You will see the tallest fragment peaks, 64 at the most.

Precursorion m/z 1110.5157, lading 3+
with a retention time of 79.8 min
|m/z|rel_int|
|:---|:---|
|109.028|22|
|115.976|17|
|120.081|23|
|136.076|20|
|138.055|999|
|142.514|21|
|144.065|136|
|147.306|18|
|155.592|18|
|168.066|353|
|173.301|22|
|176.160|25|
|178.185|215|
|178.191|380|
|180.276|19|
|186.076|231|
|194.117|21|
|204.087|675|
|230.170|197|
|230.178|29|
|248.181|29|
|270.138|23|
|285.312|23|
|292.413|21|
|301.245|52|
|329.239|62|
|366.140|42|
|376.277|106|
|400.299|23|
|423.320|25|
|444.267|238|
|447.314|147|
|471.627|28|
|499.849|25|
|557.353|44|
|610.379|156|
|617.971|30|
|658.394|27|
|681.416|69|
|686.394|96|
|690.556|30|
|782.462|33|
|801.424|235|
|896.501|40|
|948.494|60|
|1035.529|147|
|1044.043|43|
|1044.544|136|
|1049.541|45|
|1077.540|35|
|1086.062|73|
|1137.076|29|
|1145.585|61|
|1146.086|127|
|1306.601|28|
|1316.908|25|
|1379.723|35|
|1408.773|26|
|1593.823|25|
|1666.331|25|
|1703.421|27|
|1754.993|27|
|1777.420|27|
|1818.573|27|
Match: [+229.1629]-VDLEDFENNTAYAK[+229.1629], glycosylated (about 1241 Da of glycan, composition uncertain), taking the precursor as the M+1 isotope peak 90%
Neutral mass: 3328.525 Da
Fragment ions: 120.08 is imm. F; 136.08 is imm. Y; 138.06 is oxonium HexNAc fragment; 144.07 is oxonium HexNAc fragment; 168.07 is oxonium HexNAc-2H2O; 186.08 is oxonium HexNAc-H2O; 204.09 is oxonium HexNAc; 230.17 is whole tag; 301.25 is a1; 329.24 is b1; 366.14 is oxonium HexHexNAc; 376.28 is y1; 444.27 is b2; 447.31 is y2; 557.35 is b3; 610.38 is y3; 681.42 is y4; 686.39 is b4; 782.46 is y5; 801.42 is b5; 896.50 is y6; 948.49 is b6; 1044.04 is Y0++; 1049.54 is a7; 1077.54 is b7; 1145.59 is Y1++; 1146.09 is Y1++ isotope

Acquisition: The sample material stems from Homo sapiens. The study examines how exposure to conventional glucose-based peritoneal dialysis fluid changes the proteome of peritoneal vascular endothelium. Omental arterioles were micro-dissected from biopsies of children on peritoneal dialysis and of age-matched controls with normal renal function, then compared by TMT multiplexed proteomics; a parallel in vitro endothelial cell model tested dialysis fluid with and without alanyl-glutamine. Micro-dissected arteriolar rings lysed in urea/thiourea/CHAPS buffer, FASP tryptic digestion, TMT 10-plex labelling, pooled, high-pH reverse-phase offline fractionation, low-pH nano-LC-MS/MS with data-dependent top-15 HCD on Orbitrap. Protease used: trypsin. The peptide ions were fragmented by HCD; the mass spectrometer was Q Exactive.